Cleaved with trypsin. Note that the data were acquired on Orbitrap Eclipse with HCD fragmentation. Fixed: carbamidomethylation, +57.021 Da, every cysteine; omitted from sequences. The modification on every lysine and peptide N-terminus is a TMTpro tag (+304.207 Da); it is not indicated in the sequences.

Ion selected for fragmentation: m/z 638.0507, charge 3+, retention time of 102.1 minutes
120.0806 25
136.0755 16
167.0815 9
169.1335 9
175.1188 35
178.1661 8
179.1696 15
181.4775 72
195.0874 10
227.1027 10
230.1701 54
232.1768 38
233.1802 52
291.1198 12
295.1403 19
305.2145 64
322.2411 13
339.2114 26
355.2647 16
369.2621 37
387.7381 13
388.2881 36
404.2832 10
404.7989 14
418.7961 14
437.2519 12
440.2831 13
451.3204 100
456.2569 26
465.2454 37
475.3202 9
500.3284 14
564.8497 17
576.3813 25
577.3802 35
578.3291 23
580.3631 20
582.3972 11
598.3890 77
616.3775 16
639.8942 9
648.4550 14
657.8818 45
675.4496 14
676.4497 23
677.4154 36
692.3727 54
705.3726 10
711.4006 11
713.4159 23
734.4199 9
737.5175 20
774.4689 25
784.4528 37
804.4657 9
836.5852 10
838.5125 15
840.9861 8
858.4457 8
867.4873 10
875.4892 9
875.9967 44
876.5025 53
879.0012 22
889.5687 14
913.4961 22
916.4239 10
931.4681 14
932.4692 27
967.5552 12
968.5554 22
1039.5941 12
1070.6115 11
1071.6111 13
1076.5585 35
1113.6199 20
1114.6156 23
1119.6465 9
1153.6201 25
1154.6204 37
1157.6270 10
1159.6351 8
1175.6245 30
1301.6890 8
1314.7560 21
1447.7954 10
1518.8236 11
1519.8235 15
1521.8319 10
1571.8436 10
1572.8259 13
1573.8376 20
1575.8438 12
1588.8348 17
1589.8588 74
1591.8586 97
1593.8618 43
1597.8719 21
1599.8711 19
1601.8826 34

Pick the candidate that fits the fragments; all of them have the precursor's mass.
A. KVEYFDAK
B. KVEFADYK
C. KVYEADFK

It's C: KVYEADFK. Ion types: b and y; matched: 9 for A, 7 for B and 15 for C.

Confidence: very strong
Matched peaks: 451.3204 [y1 +K]; 598.3890 [y2 +F]; 713.4159 [y3 +D]; 784.4528 [y4 +A]; 913.4961 [y5 +E]; 1076.5585 [y6 +Y]; 1175.6245 [y7 +V]; 737.5175 [b1 +K]; 369.2621 [b1 2+]; 836.5852 [b2 +V]; 418.7961 [b2 2+]; 500.3284 [b3 2+ +Y]; 564.8497 [b4 2+ +E]; 1314.7560 [b6 +AD]; 657.8818 [b6 2+]; 1157.6270 [y7-H2O]; 120.0806 [Imm-F]; 136.0755 [Imm-Y]; 305.2145 [intact tag]